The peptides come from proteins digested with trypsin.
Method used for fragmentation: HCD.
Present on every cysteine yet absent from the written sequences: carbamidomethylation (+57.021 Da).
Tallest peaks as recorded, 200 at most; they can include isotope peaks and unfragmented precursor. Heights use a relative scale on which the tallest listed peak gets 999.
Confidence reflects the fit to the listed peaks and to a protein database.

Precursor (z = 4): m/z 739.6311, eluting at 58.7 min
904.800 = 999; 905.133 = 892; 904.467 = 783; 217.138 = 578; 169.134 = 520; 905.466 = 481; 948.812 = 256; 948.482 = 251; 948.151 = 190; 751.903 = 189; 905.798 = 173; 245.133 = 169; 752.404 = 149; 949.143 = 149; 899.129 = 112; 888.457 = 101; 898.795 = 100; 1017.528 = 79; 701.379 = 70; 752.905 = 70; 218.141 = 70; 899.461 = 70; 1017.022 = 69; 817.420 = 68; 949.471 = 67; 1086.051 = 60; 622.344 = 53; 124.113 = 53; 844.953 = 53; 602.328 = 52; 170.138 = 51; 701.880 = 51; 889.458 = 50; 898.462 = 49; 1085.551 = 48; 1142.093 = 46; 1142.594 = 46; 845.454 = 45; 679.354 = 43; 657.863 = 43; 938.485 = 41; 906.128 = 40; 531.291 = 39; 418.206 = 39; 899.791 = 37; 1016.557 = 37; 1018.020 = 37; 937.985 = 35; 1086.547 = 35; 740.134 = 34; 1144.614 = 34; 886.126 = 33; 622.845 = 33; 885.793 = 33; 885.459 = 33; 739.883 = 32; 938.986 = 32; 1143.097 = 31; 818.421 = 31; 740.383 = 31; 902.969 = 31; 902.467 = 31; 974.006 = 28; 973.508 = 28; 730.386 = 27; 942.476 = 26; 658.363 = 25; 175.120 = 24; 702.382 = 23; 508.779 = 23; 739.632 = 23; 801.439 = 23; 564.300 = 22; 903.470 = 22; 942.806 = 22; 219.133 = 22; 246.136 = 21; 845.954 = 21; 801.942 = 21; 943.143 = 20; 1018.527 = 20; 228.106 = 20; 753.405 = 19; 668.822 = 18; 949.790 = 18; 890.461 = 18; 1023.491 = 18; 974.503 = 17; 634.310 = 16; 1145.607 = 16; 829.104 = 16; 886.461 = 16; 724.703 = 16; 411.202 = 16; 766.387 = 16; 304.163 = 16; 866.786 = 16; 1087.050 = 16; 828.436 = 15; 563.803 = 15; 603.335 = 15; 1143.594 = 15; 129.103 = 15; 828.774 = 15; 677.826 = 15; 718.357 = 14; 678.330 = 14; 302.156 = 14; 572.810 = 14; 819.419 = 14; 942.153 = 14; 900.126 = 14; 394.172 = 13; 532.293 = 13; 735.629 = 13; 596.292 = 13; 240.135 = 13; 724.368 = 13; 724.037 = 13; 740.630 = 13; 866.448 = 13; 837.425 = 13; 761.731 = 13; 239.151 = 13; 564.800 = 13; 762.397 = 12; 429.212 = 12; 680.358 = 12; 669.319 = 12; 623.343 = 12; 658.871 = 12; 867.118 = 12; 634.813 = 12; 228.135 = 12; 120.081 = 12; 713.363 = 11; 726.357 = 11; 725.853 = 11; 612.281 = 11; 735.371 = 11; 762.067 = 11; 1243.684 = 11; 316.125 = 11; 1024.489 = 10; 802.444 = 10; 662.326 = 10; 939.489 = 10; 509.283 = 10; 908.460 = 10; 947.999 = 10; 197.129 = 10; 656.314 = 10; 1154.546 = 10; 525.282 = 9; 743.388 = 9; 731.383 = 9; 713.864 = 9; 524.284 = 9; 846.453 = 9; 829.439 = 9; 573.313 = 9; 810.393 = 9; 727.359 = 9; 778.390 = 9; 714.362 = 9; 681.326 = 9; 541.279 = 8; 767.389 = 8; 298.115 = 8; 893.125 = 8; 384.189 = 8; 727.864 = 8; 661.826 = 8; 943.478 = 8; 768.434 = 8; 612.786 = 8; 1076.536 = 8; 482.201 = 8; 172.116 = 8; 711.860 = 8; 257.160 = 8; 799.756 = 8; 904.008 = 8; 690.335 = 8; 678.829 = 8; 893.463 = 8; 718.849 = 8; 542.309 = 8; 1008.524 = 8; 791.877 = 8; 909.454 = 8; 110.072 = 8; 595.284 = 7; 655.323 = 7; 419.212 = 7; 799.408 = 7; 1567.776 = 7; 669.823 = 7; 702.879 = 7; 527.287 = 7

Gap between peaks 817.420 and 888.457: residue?
Between the peaks lies a gap of 71.037, matching alanine (A), for which the residue mass is 71.037.

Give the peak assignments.
175.120: y1 +R; 304.163: y2 +E; 418.206: y3 +N; 531.291: y4 +L; 602.328: y5 +A; 730.386: y6 +Q; 817.420: y7 +S; 888.457: y8 +A; 1016.557: y9 +K; 508.779: y9++; 1144.614: y10 +Q; 572.810: y10++; 1243.684: y11 +V; 622.344: y11++; 657.863: y12++ +A; 701.379: y13++ +S; 751.903: y14++ +T; 801.439: y15++ +V; 844.953: y16++ +S; 902.467: y17++ +D; 937.985: y18++ +A; 973.508: y19++ +A; 1017.022: y20++ +S; 1085.551: y21++ +H; 724.037: y21+++; 1142.093: y22++ +L; 761.731: y22+++; 828.436: y24+++ +SI; 866.448: y25+++ +N; 885.459: y26+++ +G; 904.467: y27+++ +G; 948.151: y28+++ +M; 245.133: b2 +IM; 302.156: b3 +G; 541.279: b11++; 634.310: b13++ +AD; 677.826: b14++ +S; 713.363: y6-NH3; 799.408: y7-H2O; 563.803: y10-H2O++; 564.300: y10-NH3++; 743.388: y14-NH3++; 1076.536: y21-H2O++; 655.323: b7-H2O; 656.314: b7-NH3; 668.822: b14-H2O++; 718.357: b15-H2O++; 718.849: b15-NH3++; 217.138: a2; 735.371: precursor-NH3++++; 739.632: precursor++++; 228.135: internal-VQ; 257.160: internal-QK; 316.125: internal-GGNS; 110.072: immonium H; 218.141: a2 isotope; 246.136: b2 isotope; 419.212: y3 isotope; 509.283: y9++ isotope; 532.293: y4 isotope; 564.800: y10-NH3++ isotope; 573.313: y10++ isotope; 603.335: y5 isotope; 622.845: y11++ isotope; 623.343: y11++ 2nd isotope; 634.813: b13++ isotope; 658.363: y12++ isotope; 658.871: y12++ 2nd isotope; 669.319: b14-H2O++ isotope; 669.823: b14-H2O++ 2nd isotope; 678.330: b14++ isotope; 678.829: b14++ 2nd isotope; 701.880: y13++ isotope; 702.382: y13++ 2nd isotope; 702.879: y13++ 3rd isotope; 714.362: y6-NH3 isotope; 724.368: y21+++ isotope; 724.703: y21+++ 2nd isotope; 731.383: y6 isotope; 735.629: precursor-NH3++++ isotope; 739.883: precursor++++ isotope; 740.134: precursor++++ 2nd isotope; 740.383: precursor++++ 3rd isotope; 752.404: y14++ isotope; 752.905: y14++ 2nd isotope; 753.405: y14++ 3rd isotope; 762.067: y22+++ isotope; 762.397: y22+++ 2nd isotope; 801.942: y15++ isotope; 802.444: y15++ 2nd isotope; 818.421: y7 isotope; 819.419: y7 2nd isotope; 828.774: y24+++ isotope; 829.104: y24+++ 2nd isotope; 829.439: y24+++ 3rd isotope; 845.454: y16++ isotope; 845.954: y16++ 2nd isotope; 846.453: y16++ 3rd isotope; 866.786: y25+++ isotope; 867.118: y25+++ 2nd isotope; 885.793: y26+++ isotope; 886.126: y26+++ 2nd isotope; 886.461: y26+++ 3rd isotope; 889.458: y8 isotope; 890.461: y8 2nd isotope; 902.969: y17++ isotope; 903.470: y17++ 2nd isotope; 904.800: y27+++ isotope; 905.133: y27+++ 2nd isotope; 905.466: y27+++ 3rd isotope; 938.485: y18++ isotope; 938.986: y18++ 2nd isotope; 939.489: y18++ 3rd isotope; 948.482: y28+++ isotope; 948.812: y28+++ 2nd isotope; 949.143: y28+++ 3rd isotope; 974.006: y19++ isotope; 974.503: y19++ 2nd isotope; 1017.528: y20++ isotope; 1086.051: y21++ isotope; 1086.547: y21++ 2nd isotope; 1087.050: y21++ 3rd isotope; 1142.594: y22++ isotope; 1143.097: y22++ 2nd isotope; 1143.594: y22++ 3rd isotope

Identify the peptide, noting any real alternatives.
IMGGNSILHSAADSVTSAVQKASQALNER
Posterior probability: 0.99

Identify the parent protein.
Syntaxin-binding protein 6 (STXBP6, Q8NFX7), residues 148 to 176.

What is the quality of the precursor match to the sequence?
The calculated m/z is 739.6293, so the error is +2.5 ppm.